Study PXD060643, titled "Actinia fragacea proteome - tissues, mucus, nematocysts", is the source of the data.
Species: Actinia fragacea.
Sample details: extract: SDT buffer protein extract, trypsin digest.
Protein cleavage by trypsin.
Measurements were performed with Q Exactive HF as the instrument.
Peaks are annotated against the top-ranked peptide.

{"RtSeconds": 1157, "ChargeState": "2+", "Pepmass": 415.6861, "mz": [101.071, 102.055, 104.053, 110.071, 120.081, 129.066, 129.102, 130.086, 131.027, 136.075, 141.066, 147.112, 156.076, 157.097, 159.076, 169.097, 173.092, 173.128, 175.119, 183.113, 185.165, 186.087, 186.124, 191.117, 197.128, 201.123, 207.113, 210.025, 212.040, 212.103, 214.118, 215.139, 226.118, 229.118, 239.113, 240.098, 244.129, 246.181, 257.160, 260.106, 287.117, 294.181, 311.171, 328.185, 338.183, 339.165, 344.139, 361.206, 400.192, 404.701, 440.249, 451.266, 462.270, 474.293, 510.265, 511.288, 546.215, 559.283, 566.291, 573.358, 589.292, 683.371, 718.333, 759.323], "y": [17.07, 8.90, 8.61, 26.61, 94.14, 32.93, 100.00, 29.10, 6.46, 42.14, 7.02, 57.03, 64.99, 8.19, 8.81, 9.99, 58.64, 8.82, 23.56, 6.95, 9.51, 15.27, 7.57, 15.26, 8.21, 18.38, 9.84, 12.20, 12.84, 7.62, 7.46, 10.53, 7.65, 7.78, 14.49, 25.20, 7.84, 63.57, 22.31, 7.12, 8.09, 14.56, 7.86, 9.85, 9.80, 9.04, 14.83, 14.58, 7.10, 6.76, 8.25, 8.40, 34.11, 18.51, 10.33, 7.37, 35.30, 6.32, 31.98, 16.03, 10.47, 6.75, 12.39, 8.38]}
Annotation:
156.076,y1 +H
287.117,y2 +M
344.139,y3 +G
546.215,y5 +MA
759.323,y8 +GGV
129.066,b2 +AG
186.087,b3 +G
101.071,a2
104.053,immonium M
110.071,immonium H
Peptide candidates: {"AGGVMAGMH": "firm"}
Mods: none
Elemental formula: C33H55N11O10S2
Theoretical neutral mass: 829.3575 Da
Share of listed intensity explained: 19%
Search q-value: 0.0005
Protein: Aminopeptidase W07G4.4 (LOC116302420, A0A6P8IMG4)
Protein positions: 275-283
Neutral mass: 829.358 Da
Cleavage: one end was not made by the enzyme